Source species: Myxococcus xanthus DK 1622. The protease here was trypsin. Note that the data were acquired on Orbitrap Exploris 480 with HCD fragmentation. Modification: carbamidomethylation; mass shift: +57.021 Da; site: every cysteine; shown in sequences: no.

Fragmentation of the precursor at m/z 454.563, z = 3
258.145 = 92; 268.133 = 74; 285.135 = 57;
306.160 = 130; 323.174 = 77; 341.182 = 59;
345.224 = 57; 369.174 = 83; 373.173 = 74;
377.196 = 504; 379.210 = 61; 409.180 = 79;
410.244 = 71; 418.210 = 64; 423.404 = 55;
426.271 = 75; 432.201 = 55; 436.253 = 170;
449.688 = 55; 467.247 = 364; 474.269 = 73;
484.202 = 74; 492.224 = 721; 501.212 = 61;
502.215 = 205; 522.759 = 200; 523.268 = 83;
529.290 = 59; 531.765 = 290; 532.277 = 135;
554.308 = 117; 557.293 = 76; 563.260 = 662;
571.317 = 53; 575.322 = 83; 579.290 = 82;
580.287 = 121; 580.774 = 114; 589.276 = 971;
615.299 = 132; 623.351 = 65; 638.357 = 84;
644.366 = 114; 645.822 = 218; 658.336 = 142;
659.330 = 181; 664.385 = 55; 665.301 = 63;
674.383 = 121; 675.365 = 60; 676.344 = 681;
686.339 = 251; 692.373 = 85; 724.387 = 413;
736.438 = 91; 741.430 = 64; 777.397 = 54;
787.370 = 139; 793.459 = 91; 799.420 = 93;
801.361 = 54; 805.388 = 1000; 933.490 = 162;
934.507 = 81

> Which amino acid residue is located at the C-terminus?
R, arginine.

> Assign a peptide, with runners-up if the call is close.
ALDEKELADAMR
Estimated probability: 0.99
Other possibilities: none

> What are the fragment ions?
{"258.145": "int EK", "306.160": "y2", "373.173": "int DEK", "377.196": "y3", "467.247": "y8^2+", "492.224": "y4", "502.215": "int DEKE", "522.759": "y9-18^2+", "531.765": "y9^2+", "557.293": "b5", "563.260": "y5", "589.276": "y10^2+", "645.822": "y11^2+", "658.336": "y6-18", "676.344": "y6", "686.339": "b6", "787.370": "y7-18", "799.420": "b7", "805.388": "y7", "933.490": "y8"}